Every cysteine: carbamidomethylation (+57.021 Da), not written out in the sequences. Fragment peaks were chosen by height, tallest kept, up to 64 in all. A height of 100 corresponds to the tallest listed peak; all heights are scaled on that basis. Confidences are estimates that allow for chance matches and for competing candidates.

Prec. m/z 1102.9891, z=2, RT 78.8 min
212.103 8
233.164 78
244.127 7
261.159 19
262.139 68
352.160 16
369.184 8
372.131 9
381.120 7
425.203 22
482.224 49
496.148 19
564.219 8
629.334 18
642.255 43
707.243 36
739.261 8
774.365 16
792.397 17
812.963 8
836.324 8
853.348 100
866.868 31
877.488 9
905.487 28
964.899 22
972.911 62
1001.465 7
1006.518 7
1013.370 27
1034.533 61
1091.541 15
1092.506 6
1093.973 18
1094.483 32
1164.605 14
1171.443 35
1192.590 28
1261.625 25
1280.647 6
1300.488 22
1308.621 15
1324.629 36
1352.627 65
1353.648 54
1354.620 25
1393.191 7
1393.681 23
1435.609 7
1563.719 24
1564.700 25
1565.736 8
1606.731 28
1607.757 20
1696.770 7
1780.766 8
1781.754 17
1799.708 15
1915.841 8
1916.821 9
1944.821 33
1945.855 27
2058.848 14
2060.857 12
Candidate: FLPDRYIEGTCPNCGYDK (prob. 99%)
Modified residues: only the fixed ones; Formula: C96H141N25O31S2; Precursor error: -1.4 ppm; Explained intensity: 73%
Explained peaks:
212.103 8 internal PN
233.164 78 a2
244.127 7 y2-H2O
261.159 19 b2
262.139 68 y2
352.160 16 unassigned
369.184 8 internal PDR
372.131 9 internal CPN
381.120 7 internal CGY
425.203 22 y3
482.224 49 y4
496.148 19 internal CGYD
564.219 8 unassigned
629.334 18 b5
642.255 43 y5
707.243 36 internal PNCGYD
739.261 8 y6-NH3
774.365 16 unassigned
792.397 17 b6
812.963 8 unassigned
836.324 8 y7-NH3
853.348 100 y7
866.868 31 y14++
877.488 9 a7
905.487 28 b7
964.899 22 unassigned
972.911 62 y16++
1001.465 7 unassigned
1006.518 7 unassigned
1013.370 27 y8
1034.533 61 b8
1091.541 15 b9
1092.506 6 unassigned
1093.973 18 precursor-H2O++
1094.483 32 precursor-NH3++
1164.605 14 a10
1171.443 35 y10
1192.590 28 b10
1261.625 25 unassigned
1280.647 6 unassigned
1300.488 22 y11
1308.621 15 unassigned
1324.629 36 a11
1352.627 65 b11
1353.648 54 unassigned
1354.620 25 unassigned
1393.191 7 unassigned
1393.681 23 unassigned
1435.609 7 unassigned
1563.719 24 b13
1564.700 25 unassigned
1565.736 8 unassigned
1606.731 28 unassigned
1607.757 20 unassigned
1696.770 7 unassigned
1780.766 8 b15
1781.754 17 b15 iso1
1799.708 15 unassigned
1915.841 8 unassigned
1916.821 9 unassigned
1944.821 33 y16
1945.855 27 unassigned
2058.848 14 b17
2060.857 12 unassigned

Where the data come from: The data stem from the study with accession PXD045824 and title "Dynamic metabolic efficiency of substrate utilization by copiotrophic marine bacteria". The study covers Alteromonas macleodii and Ruegeria pomeroyi DSS-3. Sample conditions: strain: DSS-3; material: cells; medium: acetate. Protease for the digest: trypsin. The mass spectrometer used for acquisition was Orbitrap Fusion.